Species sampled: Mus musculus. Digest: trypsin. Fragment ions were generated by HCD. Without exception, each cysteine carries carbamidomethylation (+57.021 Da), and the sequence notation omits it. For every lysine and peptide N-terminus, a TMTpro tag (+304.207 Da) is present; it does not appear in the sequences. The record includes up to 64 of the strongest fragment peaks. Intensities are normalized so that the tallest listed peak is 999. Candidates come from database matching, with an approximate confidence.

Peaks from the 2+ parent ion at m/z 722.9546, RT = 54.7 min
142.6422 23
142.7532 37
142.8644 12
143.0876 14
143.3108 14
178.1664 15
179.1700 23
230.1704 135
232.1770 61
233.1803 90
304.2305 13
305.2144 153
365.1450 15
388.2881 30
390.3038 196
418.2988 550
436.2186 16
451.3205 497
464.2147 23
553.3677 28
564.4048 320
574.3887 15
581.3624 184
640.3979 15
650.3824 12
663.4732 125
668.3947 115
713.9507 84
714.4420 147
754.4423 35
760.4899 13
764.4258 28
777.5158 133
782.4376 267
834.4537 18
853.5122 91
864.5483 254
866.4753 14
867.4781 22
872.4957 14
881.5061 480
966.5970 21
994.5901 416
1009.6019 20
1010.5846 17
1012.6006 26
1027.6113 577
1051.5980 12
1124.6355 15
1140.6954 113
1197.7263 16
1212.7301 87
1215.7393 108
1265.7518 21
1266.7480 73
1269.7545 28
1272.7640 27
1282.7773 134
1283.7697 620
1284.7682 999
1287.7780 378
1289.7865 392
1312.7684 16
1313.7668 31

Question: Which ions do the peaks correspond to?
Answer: 451.3205 y1, 564.4048 y2, 663.4732 y3, 777.5158 y4, 864.5483 y5, 1027.6113 y6, 418.2988 b1, 581.3624 b2, 668.3947 b3, 782.4376 b4, 881.5061 b5, 994.5901 b6, 760.4899 y4-NH3, 1009.6019 y6-H2O, 1010.5846 y6-NH3, 650.3824 b3-H2O, 764.4258 b4-H2O, 390.3038 a1, 553.3677 a2, 640.3979 a3, 754.4423 a4, 853.5122 a5, 966.5970 a6, 713.9507 p-H2O++, 714.4420 p-NH3++, 365.1450 internal-YSN, 464.2147 internal-YSNV, 305.2144 tag ion

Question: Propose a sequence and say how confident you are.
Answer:
  IYSNVIK | 0.99

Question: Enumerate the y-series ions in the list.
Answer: y1, y2, y3, y4, y5 and y6.

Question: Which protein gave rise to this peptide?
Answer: Guanine nucleotide-binding protein subunit alpha-13 (Gna13, P27601), residues 88 to 94.